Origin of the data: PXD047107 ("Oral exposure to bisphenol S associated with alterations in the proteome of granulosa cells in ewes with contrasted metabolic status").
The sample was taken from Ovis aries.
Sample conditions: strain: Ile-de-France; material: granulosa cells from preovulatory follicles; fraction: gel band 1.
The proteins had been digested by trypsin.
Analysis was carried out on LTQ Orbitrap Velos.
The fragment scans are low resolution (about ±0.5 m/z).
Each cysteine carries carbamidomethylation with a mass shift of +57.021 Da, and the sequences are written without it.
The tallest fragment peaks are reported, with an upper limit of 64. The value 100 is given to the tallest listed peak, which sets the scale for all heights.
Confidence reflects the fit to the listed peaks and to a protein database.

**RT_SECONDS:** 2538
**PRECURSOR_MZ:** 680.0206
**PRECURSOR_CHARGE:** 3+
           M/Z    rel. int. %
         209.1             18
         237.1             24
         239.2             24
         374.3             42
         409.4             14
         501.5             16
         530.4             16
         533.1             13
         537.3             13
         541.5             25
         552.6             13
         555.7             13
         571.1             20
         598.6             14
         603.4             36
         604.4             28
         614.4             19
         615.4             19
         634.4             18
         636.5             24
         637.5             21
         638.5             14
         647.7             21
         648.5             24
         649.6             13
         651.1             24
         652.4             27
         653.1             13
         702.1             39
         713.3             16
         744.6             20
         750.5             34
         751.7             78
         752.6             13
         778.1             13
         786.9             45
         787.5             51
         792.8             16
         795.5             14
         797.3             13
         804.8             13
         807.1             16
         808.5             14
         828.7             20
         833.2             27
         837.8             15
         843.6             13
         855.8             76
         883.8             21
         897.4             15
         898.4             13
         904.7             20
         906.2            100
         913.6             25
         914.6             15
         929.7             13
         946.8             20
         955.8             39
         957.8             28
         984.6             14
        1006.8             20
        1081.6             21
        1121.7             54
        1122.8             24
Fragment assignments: -
Top hit: no peptide assigned
Precursor neutral mass: 2037.040 Da